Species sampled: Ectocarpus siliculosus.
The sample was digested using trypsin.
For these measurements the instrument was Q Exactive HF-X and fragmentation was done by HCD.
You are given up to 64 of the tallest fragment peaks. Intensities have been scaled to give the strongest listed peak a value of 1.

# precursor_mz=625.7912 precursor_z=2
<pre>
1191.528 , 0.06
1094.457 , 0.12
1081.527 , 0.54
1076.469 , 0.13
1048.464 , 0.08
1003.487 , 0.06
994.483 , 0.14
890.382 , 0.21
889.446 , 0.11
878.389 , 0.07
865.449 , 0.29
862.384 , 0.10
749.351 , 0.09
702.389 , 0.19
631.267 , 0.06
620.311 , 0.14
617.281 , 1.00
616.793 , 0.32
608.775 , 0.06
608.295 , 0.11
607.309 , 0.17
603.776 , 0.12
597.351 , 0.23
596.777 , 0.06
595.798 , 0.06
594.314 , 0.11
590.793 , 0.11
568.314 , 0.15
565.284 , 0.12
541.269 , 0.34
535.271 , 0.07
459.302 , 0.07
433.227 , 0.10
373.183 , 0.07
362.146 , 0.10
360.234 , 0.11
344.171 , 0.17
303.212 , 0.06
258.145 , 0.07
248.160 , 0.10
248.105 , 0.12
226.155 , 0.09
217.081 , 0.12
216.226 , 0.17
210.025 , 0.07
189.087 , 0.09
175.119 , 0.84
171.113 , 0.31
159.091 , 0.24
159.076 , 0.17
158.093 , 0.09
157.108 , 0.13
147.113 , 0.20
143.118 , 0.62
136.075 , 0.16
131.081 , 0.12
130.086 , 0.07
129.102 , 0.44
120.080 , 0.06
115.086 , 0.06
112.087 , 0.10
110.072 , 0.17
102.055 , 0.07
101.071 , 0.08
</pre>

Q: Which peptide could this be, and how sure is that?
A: RSEEETSAWR (0.99)

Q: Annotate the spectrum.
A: {"prec-17^2": 617.281, "y1": 175.119, "prec-18^2": 616.793, "Imm-W": 159.091, "b8": 890.382, "y2-17": 344.171, "y5": 620.311, "b9": 1076.469, "y1-18": 157.108, "y9": 1094.457, "a8": 862.384, "Imm-R-17": 112.087, "y1-17": 158.093, "y6": 749.351, "a9": 1048.464, "y7": 878.389, "b3": 373.183, "Imm-E": 102.055, "b5": 631.267}

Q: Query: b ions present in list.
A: b3, b5, b8 and b9.

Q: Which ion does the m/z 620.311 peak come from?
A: m/z 620.311 corresponds to y5, i.e. the last 5 residues (TSAWR), charge 1+.

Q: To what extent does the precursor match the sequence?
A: The calculated value is m/z 625.7916, and the resulting error is -0.7 ppm.